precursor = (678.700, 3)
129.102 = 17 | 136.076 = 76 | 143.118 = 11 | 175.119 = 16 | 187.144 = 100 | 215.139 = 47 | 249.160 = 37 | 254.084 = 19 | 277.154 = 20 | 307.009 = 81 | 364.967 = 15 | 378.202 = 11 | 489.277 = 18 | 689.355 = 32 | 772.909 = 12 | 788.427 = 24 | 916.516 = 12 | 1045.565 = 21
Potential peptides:
#1 TLYIVADNVEKVAEGGSLR, probable
Modified residues: none
Chemical formula: C89H148N24O30
Monoisotopic mass: 2033.0793 Da
Explained intensity: 73%
Protein: Odorant-binding protein (Obp1f, P08937)
Protein positions: 34-52
Organism: Rattus norvegicus
Observed mass: 2033.078 Da
Residues whose order the peaks leave open: T1-L2, I4-V9, A13-E14, G15-L18
Annotated peaks: 136.076 = immonium Y; 175.119 = y1; 187.144 = a2; 215.139 = b2; 249.160 = internal-LY-28; 277.154 = internal-LY; 378.202 = b3; 489.277 = y5; 689.355 = y7; 788.427 = y8; 916.516 = y9; 1045.565 = y10

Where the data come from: The sample originates from Rattus norvegicus. The sample: method: nanoLC-MS/MS, data-dependent acquisition, label-free. The proteins had been digested by trypsin.